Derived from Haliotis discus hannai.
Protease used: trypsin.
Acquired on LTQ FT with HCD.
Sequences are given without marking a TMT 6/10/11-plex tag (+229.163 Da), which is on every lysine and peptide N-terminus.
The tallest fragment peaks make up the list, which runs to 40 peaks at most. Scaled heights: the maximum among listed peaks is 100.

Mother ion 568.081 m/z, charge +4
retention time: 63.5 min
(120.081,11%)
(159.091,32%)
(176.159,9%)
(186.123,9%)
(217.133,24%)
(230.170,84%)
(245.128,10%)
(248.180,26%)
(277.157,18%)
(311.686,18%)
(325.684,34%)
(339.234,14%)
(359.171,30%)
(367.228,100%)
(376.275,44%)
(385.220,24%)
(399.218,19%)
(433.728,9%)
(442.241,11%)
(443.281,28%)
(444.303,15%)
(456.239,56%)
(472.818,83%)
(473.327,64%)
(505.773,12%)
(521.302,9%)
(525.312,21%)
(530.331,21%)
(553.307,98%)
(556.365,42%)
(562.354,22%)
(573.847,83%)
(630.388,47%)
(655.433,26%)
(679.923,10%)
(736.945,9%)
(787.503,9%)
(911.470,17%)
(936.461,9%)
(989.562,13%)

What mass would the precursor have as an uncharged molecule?
The expression (m/z − 1.00728) × 4 evaluates to 2268.295 Da.

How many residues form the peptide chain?
14 residues.

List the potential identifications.
HWPFNVLSDGGKPK (very strong, 99%)

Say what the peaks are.
120.081,imm F
159.091,imm W
217.133,PF-CO internal
230.170,whole tag
245.128,PF internal
277.157,b(2)^2
325.684,b(3)^2
339.234,a(1)
359.171,PFN internal
367.228,b(1)
376.275,y(1)
399.218,b(4)^2
444.303,y(4)^2
456.239,b(5)^2
472.818,y(5)^2
473.327,y(2)
505.773,b(6)^2
525.312,a(2)
530.331,y(6)^2
553.307,b(2)
573.847,y(7)^2
630.388,y(8)^2
679.923,y(9)^2
736.945,y(10)^2
911.470,b(5)